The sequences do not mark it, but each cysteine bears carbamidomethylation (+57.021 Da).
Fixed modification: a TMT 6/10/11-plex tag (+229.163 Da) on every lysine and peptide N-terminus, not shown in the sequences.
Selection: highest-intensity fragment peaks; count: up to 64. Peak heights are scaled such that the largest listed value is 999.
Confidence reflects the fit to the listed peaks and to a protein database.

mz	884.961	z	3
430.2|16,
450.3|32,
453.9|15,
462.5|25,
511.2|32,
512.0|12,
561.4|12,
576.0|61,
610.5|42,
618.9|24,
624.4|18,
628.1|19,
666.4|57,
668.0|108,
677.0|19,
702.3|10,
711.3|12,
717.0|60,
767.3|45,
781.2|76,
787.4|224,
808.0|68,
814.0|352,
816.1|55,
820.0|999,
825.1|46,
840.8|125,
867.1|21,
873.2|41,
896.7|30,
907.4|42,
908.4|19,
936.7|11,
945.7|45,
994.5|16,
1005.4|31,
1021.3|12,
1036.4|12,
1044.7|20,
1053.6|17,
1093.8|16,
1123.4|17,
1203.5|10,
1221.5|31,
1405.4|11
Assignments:
  450.3 y4
  462.5 b7-98^2
  511.2 b7^2
  576.0 b8^2
  610.5 b9-98^2
  666.4 y6
  668.0 b10-98^2
  781.2 y7
  907.4 y9-98
  908.4 y9-98+i
  945.7 b15-98^2
  1005.4 y9
  1221.5 y11
Best hit: AEGHS(ph)DDES(ph)DSEGS(ph)DSESTSR
Estimated confidence: 75%
Close rivals: AEGHS(ph)DDESDS(ph)EGS(ph)DSESTSR (prob. 15%)
Protein: Serine/threonine-protein kinase 26 (STK26, Q9P289) | Protein positions: 296-316 | Organism: Homo sapiens

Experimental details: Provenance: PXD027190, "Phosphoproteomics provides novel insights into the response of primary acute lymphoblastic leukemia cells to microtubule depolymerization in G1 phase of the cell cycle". Origin (species): Homo sapiens. Sample details: strain: ALL-5 primary acute lymphoblastic leukemia cells; material: cells (G1 phase, elutriated); health: acute lymphoblastic leukemia; medium: Iscove's Modified Dulbecco's Medium with supplements; extract: phosphopeptide enriched (TiO2 and Fe-NTA). Protease: trypsin. Data were collected on Orbitrap Fusion Lumos. Fragment tolerance: 0.5 m/z.